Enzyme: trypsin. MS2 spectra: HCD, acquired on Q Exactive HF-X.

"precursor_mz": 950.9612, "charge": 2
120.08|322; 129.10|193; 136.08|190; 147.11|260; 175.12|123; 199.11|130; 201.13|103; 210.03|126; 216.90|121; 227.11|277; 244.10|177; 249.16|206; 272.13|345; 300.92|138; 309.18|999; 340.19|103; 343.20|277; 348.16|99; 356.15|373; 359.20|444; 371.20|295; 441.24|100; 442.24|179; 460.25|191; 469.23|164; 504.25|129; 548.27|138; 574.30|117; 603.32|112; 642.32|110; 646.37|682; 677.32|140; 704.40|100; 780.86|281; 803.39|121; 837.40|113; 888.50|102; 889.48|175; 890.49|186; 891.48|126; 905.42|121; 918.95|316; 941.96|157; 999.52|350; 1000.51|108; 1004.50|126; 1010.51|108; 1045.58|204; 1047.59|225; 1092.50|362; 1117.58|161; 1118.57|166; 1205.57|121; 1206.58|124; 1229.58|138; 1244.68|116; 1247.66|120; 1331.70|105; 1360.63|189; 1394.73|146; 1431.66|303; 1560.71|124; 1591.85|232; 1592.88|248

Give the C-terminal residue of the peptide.
K, that is, lysine.

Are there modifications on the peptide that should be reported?
No, none to report.

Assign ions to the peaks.
  147.11 y1 +K
  504.25 y4 +QND
  603.32 y5 +V
  803.39 y7 +AE
  999.52 y9 +PV
  1229.58 y11 +DD
  1360.63 y12 +M
  1431.66 y13 +A
  272.13 b3 +VGD
  371.20 b4 +V
  129.10 a2
  343.20 a4
  941.96 precursor-H2O^2+

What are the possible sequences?
VGDVVAMDDPVAEVQNDK
Confidence: very high

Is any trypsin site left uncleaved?
None present.

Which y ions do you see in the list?
y1, y4, y5, y7, y9, y11, y12 and y13.

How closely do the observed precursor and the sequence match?
m/z (calc) = 950.9515; error = +10.2 ppm.

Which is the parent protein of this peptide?
Dihydrolipoamide acetyltransferase component of pyruvate dehydrogenase complex (KII88_07210, A0AB35G0A4, Leuconostoc gelidum), residues 26 to 43 (other genes whose proteins hold it: 1).